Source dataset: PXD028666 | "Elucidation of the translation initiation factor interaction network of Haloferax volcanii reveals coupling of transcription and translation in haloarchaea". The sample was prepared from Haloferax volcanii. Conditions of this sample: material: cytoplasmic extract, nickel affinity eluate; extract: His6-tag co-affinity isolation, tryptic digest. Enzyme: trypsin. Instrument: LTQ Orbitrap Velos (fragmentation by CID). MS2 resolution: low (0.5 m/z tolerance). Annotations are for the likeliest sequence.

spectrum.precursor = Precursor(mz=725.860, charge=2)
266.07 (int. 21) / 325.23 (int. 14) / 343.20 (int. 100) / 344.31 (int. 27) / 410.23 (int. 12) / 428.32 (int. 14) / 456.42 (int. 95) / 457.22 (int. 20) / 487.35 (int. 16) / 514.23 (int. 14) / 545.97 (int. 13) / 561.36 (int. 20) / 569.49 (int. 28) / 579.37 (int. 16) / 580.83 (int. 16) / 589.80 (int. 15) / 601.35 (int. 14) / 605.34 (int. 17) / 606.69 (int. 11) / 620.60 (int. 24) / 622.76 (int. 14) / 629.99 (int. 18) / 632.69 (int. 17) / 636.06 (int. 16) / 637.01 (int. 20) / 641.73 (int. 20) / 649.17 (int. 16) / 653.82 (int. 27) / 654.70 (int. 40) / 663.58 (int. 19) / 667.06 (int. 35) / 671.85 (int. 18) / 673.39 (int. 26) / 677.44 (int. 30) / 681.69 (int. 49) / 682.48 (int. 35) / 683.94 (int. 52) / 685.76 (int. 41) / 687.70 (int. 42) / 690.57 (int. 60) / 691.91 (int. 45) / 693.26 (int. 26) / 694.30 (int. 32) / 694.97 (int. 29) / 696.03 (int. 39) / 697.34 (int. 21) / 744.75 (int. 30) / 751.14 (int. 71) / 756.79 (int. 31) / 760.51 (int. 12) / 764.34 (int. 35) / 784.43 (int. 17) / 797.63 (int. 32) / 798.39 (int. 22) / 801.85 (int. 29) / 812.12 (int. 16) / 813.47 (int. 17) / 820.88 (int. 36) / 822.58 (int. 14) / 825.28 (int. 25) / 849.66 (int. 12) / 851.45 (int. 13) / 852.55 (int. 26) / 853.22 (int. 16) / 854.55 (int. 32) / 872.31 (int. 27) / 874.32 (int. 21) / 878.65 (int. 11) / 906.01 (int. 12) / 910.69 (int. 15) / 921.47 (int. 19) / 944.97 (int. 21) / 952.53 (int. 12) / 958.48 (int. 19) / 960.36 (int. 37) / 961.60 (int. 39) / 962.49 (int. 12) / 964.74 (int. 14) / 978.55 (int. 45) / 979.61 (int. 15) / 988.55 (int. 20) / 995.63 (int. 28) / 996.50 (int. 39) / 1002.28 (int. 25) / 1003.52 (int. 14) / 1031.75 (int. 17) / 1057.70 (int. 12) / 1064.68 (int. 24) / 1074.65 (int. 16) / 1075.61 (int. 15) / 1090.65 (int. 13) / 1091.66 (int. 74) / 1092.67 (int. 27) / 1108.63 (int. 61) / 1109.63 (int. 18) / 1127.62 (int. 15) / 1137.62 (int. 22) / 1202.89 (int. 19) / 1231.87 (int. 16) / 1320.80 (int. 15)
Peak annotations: 325.23: y3-H2O; 343.20: y3; 456.42: y4; 457.22: y4 13C; 569.49: y5; 797.63: y7; 960.36: y8; 995.63: b9; 1031.75: y9; 1090.65: b10-H2O; 1108.63: b10; 1109.63: b10 13C; 1202.89: y11
Sequence: M[+15.9949]TGNAYNNILPAR
Reliability: secure
Modifications: oxidation on M1; Molecular formula: C61H99N19O20S; Calculated monoisotopic mass: 1449.7034 Da; Explained intensity: 19%; Bonds covered: 7 of 12; Measured neutral mass: 1449.705 Da; Residues whose order the peaks leave open: M1-T2, G3-N4, P11-R13